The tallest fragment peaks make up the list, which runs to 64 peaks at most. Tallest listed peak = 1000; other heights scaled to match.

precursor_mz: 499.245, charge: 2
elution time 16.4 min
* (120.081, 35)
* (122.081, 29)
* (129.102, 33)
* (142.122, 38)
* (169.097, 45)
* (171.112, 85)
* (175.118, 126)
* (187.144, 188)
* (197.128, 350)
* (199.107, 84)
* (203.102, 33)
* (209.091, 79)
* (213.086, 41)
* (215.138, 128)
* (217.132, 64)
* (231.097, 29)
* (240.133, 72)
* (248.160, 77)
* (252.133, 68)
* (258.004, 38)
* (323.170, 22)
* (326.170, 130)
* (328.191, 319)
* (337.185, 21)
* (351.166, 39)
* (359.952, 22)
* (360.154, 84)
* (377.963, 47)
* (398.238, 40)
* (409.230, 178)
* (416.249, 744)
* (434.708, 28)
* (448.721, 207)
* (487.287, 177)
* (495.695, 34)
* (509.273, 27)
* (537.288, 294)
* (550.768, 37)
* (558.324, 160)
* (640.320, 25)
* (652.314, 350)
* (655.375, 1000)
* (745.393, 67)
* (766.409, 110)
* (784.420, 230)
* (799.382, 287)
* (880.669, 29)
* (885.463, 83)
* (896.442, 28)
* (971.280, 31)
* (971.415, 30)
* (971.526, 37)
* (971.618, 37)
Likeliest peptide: TPFDGAPHR
Confidence: 0.99
PTMs: none
Elemental formula: C44H64N14O13
Calculated mass: 996.4777 Da
Residues the ladder does not order: G5-A6, P7-H8
Peak annotations:
mz,ion
120.081,imm F
171.112,a2
175.118,y1
199.107,b2
360.154,PFD internal
409.230,y3
448.721,y8++
537.288,y5
652.314,y6
799.382,y7
896.442,y8
Further peaks fit a co-eluting peptide: LTEPAAPATK [z=2] - b2 215.138, y2 248.160, y4 416.249, y5 487.287, y6 558.324, y7 655.375, y8 784.420, y9 885.463

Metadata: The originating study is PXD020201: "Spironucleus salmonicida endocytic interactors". Sampled organism(s): Spironucleus salmonicida. Sample details: extract: native anti-HA co-immunoprecipitation eluate. The proteins were cleaved with trypsin. Instrument for these spectra: Orbitrap Fusion Lumos.